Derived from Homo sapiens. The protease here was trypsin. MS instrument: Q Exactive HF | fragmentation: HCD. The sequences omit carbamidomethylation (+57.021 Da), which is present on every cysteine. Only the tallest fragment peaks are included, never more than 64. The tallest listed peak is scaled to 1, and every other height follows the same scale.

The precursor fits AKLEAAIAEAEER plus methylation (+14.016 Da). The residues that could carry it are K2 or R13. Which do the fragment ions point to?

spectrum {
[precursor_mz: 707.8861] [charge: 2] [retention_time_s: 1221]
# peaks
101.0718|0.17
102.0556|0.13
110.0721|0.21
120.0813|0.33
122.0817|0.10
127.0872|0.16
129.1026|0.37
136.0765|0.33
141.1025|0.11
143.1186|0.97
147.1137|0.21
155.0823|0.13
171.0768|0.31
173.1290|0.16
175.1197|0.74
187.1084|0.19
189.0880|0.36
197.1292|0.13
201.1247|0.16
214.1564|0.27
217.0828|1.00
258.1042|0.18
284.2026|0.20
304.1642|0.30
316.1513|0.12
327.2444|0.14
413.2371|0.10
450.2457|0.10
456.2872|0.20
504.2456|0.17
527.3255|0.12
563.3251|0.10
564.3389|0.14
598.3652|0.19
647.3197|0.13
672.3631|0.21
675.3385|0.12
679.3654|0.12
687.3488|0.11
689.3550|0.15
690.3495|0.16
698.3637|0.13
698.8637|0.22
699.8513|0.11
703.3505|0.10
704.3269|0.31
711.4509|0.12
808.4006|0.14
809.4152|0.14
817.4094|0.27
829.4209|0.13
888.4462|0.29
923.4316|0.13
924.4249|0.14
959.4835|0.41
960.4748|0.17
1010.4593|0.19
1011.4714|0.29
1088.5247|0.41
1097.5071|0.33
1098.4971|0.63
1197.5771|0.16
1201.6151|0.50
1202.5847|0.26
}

So it is K2: AK[Methyl]LEAAIAEAEER. Placement on K2 fits y1 at 175.1197, y10 at 1088.5247 and y11 at 1201.6151; placement on R13 does not.

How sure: high, 90%
Ions assigned:
* 175.1197 = y1 +R
* 304.1642 = y2 +E
* 504.2456 = y4 +AE
* 704.3269 = y6 +AE
* 817.4094 = y7 +I
* 888.4462 = y8 +A
* 959.4835 = y9 +A
* 1088.5247 = y10 +E
* 1201.6151 = y11 +L
* 672.3631 = y12^2 +K[Methyl]
* 214.1564 = b2 +AK[Methyl]
* 327.2444 = b3 +L
* 456.2872 = b4 +E
* 527.3255 = b5 +A
* 598.3652 = b6 +A
* 711.4509 = b7 +I
* 197.1292 = b2-NH3
* 102.0556 = imm. E